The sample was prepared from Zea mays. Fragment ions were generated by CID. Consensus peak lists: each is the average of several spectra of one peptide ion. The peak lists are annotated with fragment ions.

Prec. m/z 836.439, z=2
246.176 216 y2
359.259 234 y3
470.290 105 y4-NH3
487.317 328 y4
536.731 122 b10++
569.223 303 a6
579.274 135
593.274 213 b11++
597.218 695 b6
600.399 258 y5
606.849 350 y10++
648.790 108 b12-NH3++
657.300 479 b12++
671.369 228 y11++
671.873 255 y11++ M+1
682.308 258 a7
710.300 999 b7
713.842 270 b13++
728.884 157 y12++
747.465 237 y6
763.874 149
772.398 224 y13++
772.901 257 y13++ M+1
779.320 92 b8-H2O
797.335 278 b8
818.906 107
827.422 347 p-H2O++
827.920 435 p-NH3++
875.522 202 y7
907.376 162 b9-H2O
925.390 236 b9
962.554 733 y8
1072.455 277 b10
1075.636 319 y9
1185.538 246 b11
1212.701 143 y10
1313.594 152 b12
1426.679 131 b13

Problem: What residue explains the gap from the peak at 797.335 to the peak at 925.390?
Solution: A gap of 128.055 fits glutamine (Q), residue mass 128.059.

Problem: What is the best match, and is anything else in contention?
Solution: GASDEHLSQFLQLVK (prob. 0.99)

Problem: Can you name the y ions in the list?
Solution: y2, y3, y4, y5, y6, y7, y8, y9, y10, y11, y12 and y13.

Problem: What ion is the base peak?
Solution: Peak at m/z 710.300, assigned b7: the first 7 residues (GASDEHL), charge 1+.

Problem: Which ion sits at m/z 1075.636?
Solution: At m/z 1075.636: y9, corresponding to the last 9 residues (LSQFLQLVK), charge 1+.

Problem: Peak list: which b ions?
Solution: b6, b7, b8, b9, b10, b11, b12 and b13.